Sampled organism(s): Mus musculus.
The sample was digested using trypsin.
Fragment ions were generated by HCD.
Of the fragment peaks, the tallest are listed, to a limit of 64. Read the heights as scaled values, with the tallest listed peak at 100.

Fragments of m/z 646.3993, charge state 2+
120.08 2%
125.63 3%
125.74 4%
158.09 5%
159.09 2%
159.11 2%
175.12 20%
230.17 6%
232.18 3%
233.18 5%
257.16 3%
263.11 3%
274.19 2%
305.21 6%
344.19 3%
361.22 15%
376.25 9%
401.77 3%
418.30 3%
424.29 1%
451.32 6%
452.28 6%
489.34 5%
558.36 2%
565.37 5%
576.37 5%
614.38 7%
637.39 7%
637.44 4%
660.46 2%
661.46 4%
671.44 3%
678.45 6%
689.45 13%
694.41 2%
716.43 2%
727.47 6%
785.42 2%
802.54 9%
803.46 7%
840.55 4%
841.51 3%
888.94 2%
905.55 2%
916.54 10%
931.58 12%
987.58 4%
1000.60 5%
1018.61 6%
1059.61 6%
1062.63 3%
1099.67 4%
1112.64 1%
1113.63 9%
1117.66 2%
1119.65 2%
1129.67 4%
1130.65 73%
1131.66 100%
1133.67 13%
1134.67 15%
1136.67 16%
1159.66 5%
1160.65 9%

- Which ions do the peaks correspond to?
  y1-NH3+: 158.09
y1+: 175.12
y2-NH3+: 257.16
y2+: 274.19
whole tag: 305.21
y3-NH3+: 344.19
y3+: 361.22
b1+: 376.25
b2+: 489.34
b3-H2O+: 558.36
b3+: 576.37
precursor-H2O++: 637.39
a4+: 661.46
b4-H2O+: 671.44
b4+: 689.45
y6+: 716.43
b5+: 802.54
y7+: 803.46
y8+: 916.54
b6+: 931.58
b7-H2O+: 1000.60
b7+: 1018.61
b8-H2O+: 1099.67

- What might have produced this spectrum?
  [+304.2071]-AISLIESVR, probability 0.99

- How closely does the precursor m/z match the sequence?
  The theoretical value, m/z 646.3989, yields a relative error of +0.7 ppm.

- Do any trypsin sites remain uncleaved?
  Zero.